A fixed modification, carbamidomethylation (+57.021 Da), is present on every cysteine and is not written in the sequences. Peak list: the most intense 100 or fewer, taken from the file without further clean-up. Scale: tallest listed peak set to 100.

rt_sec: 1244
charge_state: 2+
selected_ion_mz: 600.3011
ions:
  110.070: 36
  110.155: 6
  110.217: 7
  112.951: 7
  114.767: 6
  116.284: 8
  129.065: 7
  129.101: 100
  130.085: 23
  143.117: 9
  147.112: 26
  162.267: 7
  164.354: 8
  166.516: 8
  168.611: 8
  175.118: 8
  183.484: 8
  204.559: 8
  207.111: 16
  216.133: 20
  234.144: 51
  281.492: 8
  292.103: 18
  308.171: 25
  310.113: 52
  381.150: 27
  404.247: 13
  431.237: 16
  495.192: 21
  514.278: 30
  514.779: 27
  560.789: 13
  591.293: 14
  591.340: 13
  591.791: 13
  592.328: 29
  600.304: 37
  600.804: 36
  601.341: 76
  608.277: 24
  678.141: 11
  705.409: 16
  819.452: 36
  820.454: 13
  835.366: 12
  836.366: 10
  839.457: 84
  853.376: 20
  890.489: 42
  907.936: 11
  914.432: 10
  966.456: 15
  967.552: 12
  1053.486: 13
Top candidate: GDHANISTGISK (secure, 99%)
Mods: none | Calculated monoisotopic mass: 1198.5942 Da | Precursor mass error: -5.5 ppm | Matched intensity: 66% | Cleavages seen: 9 of 11 | Source protein: NADH dehydrogenase subunit G (nuoG, A5FKK1) | Protein positions: 182-193 | Species: Flavobacterium johnsoniae | Residues whose order the peaks leave open: G1-D2, S7-T8
Peak annotations: y1 147.112 | y2 234.144 | y4 404.247 | y6 592.328 | y7 705.409 | y8 819.452 | y9 890.489 | y10^2+ 514.278 | b3 310.113 | b4 381.150 | b5 495.192 | b6 608.277 | b9 853.376 | b10 966.456 | b11 1053.486 | y1-18 129.101 | y1-17 130.085 | y2-18 216.133 | b3-18 292.103 | b9-18 835.366 | p-18^2+ 591.293 | p^2+ 600.304 | imm H 110.070 | y10^2+ M+1 514.779 | p-18^2+ M+1 591.791 | p^2+ M+1 600.804 | y8 M+1 820.454 | b9-18 M+1 836.366

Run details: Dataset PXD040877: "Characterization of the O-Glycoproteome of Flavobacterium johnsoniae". The sample derives from Flavobacterium johnsoniae UW101. Sample conditions: strain: UW101; material: soluble fraction; extract: SDS-PAGE gel bands, trypsin digest. enzyme=trypsin. Which instrument? Orbitrap Fusion Lumos.